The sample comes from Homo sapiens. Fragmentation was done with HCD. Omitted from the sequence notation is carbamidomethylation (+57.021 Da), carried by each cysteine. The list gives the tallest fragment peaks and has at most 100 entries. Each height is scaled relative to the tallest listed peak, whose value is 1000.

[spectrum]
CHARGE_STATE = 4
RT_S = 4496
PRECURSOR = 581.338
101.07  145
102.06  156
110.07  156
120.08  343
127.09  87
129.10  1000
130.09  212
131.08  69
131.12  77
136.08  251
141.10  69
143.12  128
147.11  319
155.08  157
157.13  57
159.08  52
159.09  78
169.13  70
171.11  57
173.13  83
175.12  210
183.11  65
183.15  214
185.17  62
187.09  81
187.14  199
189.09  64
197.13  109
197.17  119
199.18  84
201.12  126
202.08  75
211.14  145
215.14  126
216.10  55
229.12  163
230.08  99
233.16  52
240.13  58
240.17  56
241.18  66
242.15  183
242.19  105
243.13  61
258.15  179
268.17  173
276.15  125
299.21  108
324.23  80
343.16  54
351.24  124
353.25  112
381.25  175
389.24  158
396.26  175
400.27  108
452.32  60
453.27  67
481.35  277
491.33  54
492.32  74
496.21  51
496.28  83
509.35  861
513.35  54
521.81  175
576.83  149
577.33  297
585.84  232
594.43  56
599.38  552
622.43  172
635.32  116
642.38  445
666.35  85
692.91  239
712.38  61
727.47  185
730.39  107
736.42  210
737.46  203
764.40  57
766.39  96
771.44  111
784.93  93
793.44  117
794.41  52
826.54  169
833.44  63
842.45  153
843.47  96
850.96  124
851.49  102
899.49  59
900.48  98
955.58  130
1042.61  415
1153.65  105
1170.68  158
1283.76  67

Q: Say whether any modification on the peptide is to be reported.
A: No.

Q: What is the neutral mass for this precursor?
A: 2321.323 Da. Working: subtract the proton mass 1.00728 from the m/z, then multiply by 4.

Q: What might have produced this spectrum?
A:
1) KIGPILDNSTLQSEVKPILEK, probability 99%

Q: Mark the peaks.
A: y1 = 147.11; y2 = 276.15; y3 = 389.24; y5 = 599.38; y6 = 727.47; y7 = 826.54; y8 = 955.58; y9 = 1042.61; y9(2+) = 521.81; y10 = 1170.68; y10(2+) = 585.84; y11 = 1283.76; y11(2+) = 642.38; y12(2+) = 692.91; y13(2+) = 736.42; y14(2+) = 793.44; y15(2+) = 850.96; b2 = 242.19; b3 = 299.21; b4 = 396.26; b5 = 509.35; b6 = 622.43; b7 = 737.46; b11(2+) = 576.83; y1-H2O = 129.10; y1-NH3 = 130.09; y2-H2O = 258.15; y10-NH3 = 1153.65; y10-NH3(2+) = 577.33; y14-NH3(2+) = 784.93; y15-NH3(2+) = 842.45; b3-H2O(2+) = 141.10; b5-H2O = 491.33; b5-NH3 = 492.32; a5 = 481.35; a6 = 594.43; GP-CO internal = 127.09; IG-CO internal = 143.12; GP internal = 155.08; IG internal = 171.11; PI-CO internal = 183.15; TL-CO internal = 187.14; ST internal = 189.09; TL-H2O internal = 197.13; LD-CO internal = 201.12; NS internal = 202.08; PI internal = 211.14; TL internal = 215.14; QS internal = 216.10; LD internal = 229.12; DN internal = 230.08; LQ internal = 242.15; LE internal = 243.13; IGP internal = 268.17; PIL internal = 324.23; LDN internal = 343.16; IGPI internal = 381.25; KPIL internal = 452.32; PILE internal = 453.27; immonium Q = 101.07; immonium E = 102.06